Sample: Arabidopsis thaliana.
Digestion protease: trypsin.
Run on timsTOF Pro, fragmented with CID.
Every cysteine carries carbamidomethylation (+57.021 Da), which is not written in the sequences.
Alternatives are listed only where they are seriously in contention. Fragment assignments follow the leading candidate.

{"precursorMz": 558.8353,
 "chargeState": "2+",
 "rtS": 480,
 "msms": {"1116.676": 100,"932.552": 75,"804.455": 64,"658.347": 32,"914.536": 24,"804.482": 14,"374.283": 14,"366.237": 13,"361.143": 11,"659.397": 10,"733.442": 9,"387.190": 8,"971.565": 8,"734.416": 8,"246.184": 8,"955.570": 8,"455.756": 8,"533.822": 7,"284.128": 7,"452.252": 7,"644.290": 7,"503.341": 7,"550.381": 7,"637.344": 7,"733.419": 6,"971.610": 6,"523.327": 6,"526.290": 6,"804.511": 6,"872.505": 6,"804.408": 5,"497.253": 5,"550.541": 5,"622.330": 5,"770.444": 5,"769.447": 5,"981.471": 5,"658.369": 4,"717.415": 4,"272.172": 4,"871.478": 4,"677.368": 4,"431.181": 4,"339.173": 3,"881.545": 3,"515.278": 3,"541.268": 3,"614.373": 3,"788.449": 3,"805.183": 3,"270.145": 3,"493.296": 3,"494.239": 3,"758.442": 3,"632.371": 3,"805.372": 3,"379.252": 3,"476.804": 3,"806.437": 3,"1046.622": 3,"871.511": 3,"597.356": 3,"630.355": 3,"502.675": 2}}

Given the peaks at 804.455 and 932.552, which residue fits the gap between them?
Gap 128.097: lysine (K), residue mass 128.095.

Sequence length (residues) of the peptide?
The peptide is 10 residues long.

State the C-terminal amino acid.
It is lysine (K).

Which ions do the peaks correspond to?
y2 246.18
y3 374.28
internal EEK 387.19
internal ATEE 431.18
y9^2 523.33
y5 632.37
y6 733.42
y7 804.46
b8 871.51
y8-18 914.54
y8 932.55
precursor 1116.68

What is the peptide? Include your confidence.
1. ALKATEEKVK: 99%